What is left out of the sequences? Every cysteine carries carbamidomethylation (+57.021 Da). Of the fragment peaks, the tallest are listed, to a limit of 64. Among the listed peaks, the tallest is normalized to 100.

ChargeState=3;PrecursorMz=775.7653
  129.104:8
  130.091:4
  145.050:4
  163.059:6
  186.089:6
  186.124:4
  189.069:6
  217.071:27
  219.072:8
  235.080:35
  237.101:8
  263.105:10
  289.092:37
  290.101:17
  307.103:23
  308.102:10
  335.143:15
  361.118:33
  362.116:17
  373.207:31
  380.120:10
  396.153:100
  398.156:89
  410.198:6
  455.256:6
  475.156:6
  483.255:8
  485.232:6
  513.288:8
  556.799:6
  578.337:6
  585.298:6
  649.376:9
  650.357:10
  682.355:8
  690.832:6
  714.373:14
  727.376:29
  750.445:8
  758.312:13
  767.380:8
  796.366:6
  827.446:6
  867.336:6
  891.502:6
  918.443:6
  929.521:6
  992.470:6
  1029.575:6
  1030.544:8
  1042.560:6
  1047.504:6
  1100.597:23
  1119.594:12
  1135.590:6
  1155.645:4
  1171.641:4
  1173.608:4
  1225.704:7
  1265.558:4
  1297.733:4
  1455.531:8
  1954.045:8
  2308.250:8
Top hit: KKPDPAIYQLAATTLNVQPEK
Confidence: 0.90
Modifications: none | Formula: C105H173N27O32 | Theoretical neutral mass: 2324.2740 Da | Residues the ladder does not order: P3-I7, Y8-L10, N16-Q18, P19-K21
Annotated peaks: [(129.104, "b2²⁺"), (373.207, "y3"), (483.255, "y4-H2O"), (714.373, "y6"), (750.445, "b7"), (827.446, "y7"), (1029.575, "y9"), (1100.597, "y10"), (1171.641, "y11"), (1225.704, "b11"), (1954.045, "y18-H2O")]

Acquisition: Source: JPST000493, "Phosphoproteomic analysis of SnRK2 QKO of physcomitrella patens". Phosphopeptide analysis by LC-MS/MS on a TripleTOF 5600; identification with Mascot and label-free quantification with Skyline. Sample conditions: organism: Physcomitrella patens. The proteins underwent trypsin digestion. These spectra were measured on TripleTOF 5600.